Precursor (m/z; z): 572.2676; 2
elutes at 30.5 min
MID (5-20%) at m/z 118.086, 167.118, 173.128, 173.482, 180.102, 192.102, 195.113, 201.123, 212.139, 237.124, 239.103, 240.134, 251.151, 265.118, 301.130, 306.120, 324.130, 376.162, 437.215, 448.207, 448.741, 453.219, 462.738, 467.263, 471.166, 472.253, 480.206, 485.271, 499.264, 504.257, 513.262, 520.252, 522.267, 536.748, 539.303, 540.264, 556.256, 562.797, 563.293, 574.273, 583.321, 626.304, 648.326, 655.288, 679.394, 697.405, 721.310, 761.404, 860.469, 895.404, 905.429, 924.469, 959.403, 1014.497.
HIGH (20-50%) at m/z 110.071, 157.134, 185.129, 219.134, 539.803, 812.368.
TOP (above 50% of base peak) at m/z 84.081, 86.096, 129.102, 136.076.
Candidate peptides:
#1 ALM(+15.99)GEHIHYG 99%
Chemical formula: C50H74N14O15S
Monoisotopic mass: 1142.5179 Da
Mass error: +2.4 ppm
Matched intensity: 49%
Source protein: Cbp/p300-interacting transactivator 2 (CITED2, Q99967)
Residues: 50-59
Protein's organism: Homo sapiens
Observed mass: 1142.521 Da
Labelled peaks:
m/z 86.096: imm L/I
m/z 110.071: imm H
m/z 136.076: imm Y
m/z 157.134: a_2
m/z 167.118: b_2-H2O
m/z 185.129: b_2
m/z 239.103: y_2
m/z 251.151: internal-HI
m/z 301.130: internal-HY
m/z 306.120: internal-GEH-H2O
m/z 324.130: internal-GEH
m/z 376.162: y_3
m/z 437.215: internal-GEHI
m/z 448.207: y_8-CH4SO(2+)
m/z 453.219: b_8(2+)
m/z 471.166: internal-M(+15.99)GEH
m/z 480.206: y_8(2+)
m/z 536.748: y_9(2+)
m/z 540.264: precursor-CH4SO(2+)
m/z 626.304: y_5
m/z 655.288: b_6
m/z 812.368: y_7
m/z 895.404: y_8-CH4SO
m/z 905.429: b_8
m/z 959.403: y_8

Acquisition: The sample is from Homo sapiens. HLA-I complexes from SK-N-MC/HLA-A*02:01 cells were immunoprecipitated (bb7.2 then w6/32) and acid-eluted. Peptides were fractionated on monolithic C18 RP-HPLC into pools, then analysed label-free on an Orbitrap Fusion. Sample details: run type: fraction series; strain: SK-N-MC expressing HLA-A*02:01; material: cells; health: Ewing sarcoma; treatment: interferon gamma; dose: 100 IU/mL; time: 24 h; extract: HLA class I peptides (bb7.2 immunoprecipitation); fraction: 6. Undigested sample; no protease applied. MS instrument: Orbitrap Fusion | fragmentation: HCD.